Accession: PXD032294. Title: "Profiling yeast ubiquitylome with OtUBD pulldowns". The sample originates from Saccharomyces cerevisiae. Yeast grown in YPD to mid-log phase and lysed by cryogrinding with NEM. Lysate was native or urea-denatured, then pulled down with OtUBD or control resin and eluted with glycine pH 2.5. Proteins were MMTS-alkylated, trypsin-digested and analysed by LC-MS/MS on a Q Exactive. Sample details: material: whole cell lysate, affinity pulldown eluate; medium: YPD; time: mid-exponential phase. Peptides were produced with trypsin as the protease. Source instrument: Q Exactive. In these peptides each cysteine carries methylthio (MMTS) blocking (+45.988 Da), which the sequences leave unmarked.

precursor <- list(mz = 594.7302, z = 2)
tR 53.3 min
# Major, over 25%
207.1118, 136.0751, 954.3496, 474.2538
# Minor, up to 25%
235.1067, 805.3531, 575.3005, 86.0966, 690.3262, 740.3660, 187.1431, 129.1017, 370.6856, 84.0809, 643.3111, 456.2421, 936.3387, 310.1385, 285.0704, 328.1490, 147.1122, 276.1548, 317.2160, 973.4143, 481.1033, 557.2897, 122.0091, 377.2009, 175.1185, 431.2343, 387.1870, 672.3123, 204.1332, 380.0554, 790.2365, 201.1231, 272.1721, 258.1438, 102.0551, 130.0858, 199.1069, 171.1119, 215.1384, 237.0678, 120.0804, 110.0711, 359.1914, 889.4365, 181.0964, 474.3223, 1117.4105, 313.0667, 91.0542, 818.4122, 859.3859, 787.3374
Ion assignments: 147.1122 [y1]; 276.1548 [y2]; 377.2009 [y3]; 474.2538 [y4]; 575.3005 [y5]; 690.3262 [y6]; 805.3531 [y7]; 954.3496 [y8]; 1117.4105 [y9]; 235.1067 [b2]; 129.1017 [y1-18]; 130.0858 [y1-17]; 258.1438 [y2-18]; 359.1914 [y3-18]; 456.2421 [y4-18]; 557.2897 [y5-18]; 672.3123 [y6-18]; 787.3374 [y7-18]; 936.3387 [y8-18]; 207.1118 [a2]; 171.1119 [int TP-28]; 181.0964 [int TP-18]; 199.1069 [int TP]; 285.0704 [int YC-28]; 310.1385 [int PTE-18]; 313.0667 [int YC]; 328.1490 [int PTE]; 380.0554 [int CDD]; 481.1033 [int CDDT]; 84.0809 [imm. K-17]; 102.0551 [imm. E]; 136.0751 [imm. Y]
Potential peptides:
  AYCDDTPTEK: 99%
Modifications: only the fixed ones | Formula: C48H73N11O20S2 | Backbone bonds with an ion: 9 of 9 | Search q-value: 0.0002